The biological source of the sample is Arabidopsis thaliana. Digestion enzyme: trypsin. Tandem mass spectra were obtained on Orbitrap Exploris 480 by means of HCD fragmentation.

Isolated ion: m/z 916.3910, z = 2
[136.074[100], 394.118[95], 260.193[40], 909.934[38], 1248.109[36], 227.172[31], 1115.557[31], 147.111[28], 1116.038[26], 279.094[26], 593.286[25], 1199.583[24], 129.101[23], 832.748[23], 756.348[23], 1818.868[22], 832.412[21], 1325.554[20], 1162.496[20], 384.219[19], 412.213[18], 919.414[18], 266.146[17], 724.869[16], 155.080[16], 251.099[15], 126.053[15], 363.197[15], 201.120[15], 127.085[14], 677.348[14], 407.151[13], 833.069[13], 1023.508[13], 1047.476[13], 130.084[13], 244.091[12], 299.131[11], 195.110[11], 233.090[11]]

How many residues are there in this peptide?
14 amino acid residues.

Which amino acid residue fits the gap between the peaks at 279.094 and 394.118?
The difference is 115.024, which corresponds to aspartate (D), residue mass 115.027.

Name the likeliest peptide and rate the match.
1. YDDLYDQYYSMDIK (99%)

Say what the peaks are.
{"y1-18": 129.101, "y1-17": 130.084, "Y immonium": 136.074, "y1": 147.111, "int. DQ": 244.091, "a2": 251.099, "y2": 260.193, "b2": 279.094, "b3": 394.118, "int. YDQ": 407.151, "y5": 593.286, "y6": 756.348, "y7": 919.414, "y8": 1047.476, "y9": 1162.496, "y10": 1325.554}

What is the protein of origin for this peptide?
Cytochrome b-c1 complex subunit 7-1, mitochondrial (QCR7-1, Q9SUU5), residues 35 to 48 (other genes whose proteins hold it: 2).

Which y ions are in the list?
y1, y2, y5, y6, y7, y8, y9 and y10.

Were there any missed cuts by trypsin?
Missed sites: 0.

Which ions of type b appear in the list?
b2 and b3.